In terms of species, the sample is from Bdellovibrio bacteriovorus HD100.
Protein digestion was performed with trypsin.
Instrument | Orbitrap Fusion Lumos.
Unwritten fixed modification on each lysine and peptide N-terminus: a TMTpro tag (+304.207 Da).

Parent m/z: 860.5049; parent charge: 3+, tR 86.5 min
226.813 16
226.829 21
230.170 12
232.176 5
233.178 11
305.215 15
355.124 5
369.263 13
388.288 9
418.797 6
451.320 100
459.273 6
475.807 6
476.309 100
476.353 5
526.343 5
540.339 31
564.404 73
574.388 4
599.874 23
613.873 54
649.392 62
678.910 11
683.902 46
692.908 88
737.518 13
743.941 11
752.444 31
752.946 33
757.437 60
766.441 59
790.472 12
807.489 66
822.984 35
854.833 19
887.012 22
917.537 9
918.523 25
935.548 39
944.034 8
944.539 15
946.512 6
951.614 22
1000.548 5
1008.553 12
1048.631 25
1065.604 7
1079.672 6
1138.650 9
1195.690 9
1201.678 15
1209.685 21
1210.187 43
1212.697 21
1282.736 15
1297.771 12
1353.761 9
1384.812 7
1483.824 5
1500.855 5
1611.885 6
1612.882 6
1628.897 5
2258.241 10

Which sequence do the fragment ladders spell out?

The neutral mass of the precursor (m/z 860.5049, 3+) is 2578.493 Da.

y ladder from the C-terminus, baseline water + proton = 19.018:
y1 451.320: +432.302 = K(+304.21)
y2 564.404: +113.084 = L/I
y4 807.489: +243.085 = maybe D + Q, or E + N, or G + W; order not shown
y5 935.548: +128.059 = Q
y6 1048.631: +113.083 = L/I
y7 1195.690: +147.059 = F
y8 1282.736: +87.046 = S
y9 1353.761: +71.025 = A
y11 1628.897: +275.136 = maybe F + Q; order not shown
Step from the final y ion to the whole peptide (MH+): 950.60 = an unread stretch

b ladder, read from the N-terminal end, beginning with a proton (1.007):
b1 737.518: +736.511 = K(+304.21) with the terminal +304.21
b3 951.614: +214.096 = maybe D + V; order not shown
b4 1079.672: +128.058 = Q
b6 1297.771: +218.099 = maybe A + F; order not shown
b7 1384.812: +87.041 = S

Given the precursor mass, the b ion at 1079.672 and the y ion at 1353.761 break bonds that are 147.07 apart: F

So far the sequence reads K<gap 214.096>QFASFLQ<gap 243.085>LK, with masses in place of the unread parts. Leu and Ile weigh the same, so both are written L.

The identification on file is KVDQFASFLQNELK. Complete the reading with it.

214.096: VD, 214.095 by calculation
243.085: NE, 243.086 by calculation
Its calculated mass is 2578.494 Da, and the precursor gives 2578.493.

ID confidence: very high
Peak annotations:
| m/z | ion |
|---|---|
| 451.320 | y1 |
| 564.404 | y2 |
| 807.489 | y4 |
| 935.548 | y5 |
| 1048.631 | y6 |
| 1195.690 | y7 |
| 1282.736 | y8 |
| 1353.761 | y9 |
| 1628.897 | y11 |
| 737.518 | b1 |
| 369.263 | b1 2+ |
| 418.797 | b2 2+ |
| 951.614 | b3 |
| 476.309 | b3 2+ |
| 1079.672 | b4 |
| 540.339 | b4 2+ |
| 613.873 | b5 2+ |
| 1297.771 | b6 |
| 649.392 | b6 2+ |
| 1384.812 | b7 |
| 692.908 | b7 2+ |
| 766.441 | b8 2+ |
| 822.984 | b9 2+ |
| 887.012 | b10 2+ |
| 944.034 | b11 2+ |
| 1008.553 | b12 2+ |
| 917.537 | y5-H2O |
| 918.523 | y5-NH3 |
| 459.273 | y5-H2O 2+ |
| 1483.824 | y10-NH3 |
| 1611.885 | y11-NH3 |
| 683.902 | b7-H2O 2+ |
| 757.437 | b8-H2O 2+ |
| 854.833 | precursor-NH3 3+ |
| 305.215 | tag ion |
| 944.539 | b11 2+ 13C |
| 1612.882 | y11-NH3 13C |